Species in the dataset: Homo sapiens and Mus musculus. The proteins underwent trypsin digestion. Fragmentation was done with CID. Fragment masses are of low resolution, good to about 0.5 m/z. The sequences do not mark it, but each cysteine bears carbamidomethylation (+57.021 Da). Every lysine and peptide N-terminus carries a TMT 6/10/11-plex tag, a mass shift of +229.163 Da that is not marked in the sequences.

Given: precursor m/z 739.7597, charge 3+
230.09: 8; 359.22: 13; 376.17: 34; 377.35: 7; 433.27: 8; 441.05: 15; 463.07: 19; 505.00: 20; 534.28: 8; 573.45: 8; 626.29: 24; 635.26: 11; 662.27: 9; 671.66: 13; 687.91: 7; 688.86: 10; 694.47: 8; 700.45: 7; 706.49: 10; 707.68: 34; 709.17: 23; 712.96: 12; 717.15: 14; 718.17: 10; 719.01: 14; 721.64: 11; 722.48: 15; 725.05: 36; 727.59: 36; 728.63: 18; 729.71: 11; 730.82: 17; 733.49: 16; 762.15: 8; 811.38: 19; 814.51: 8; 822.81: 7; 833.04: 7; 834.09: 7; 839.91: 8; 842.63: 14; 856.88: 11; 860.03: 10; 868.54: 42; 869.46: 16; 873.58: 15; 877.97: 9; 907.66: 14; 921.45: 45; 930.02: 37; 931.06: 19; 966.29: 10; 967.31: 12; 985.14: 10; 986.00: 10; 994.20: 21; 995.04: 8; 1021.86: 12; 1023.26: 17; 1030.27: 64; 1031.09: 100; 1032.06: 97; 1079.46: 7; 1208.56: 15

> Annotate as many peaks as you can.
359.22 is b1 or y1-NH3; 376.17 is y1; 377.35 is y1 M+1; 441.05 is y3^2+; 573.45 is b3; 626.29 is y6^2+; 733.49 is y2; 822.81 is y9^2+; 873.58 is y10^2+; 921.45 is b11^2+; 930.02 is y11^2+; 966.29 is b6; 1079.46 is b7; 1208.56 is b8

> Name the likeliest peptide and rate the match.
ELTTYEIEEFKK
ID confidence: 0.99

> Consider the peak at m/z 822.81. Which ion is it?
The peak at m/z 822.81 is y9^2+: the last 9 residues (TYEIEEFKK), charge 2+.

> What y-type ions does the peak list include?
y1, y2, y3, y6, y9, y10 and y11.

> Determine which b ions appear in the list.
b3, b6, b7, b8 and b11.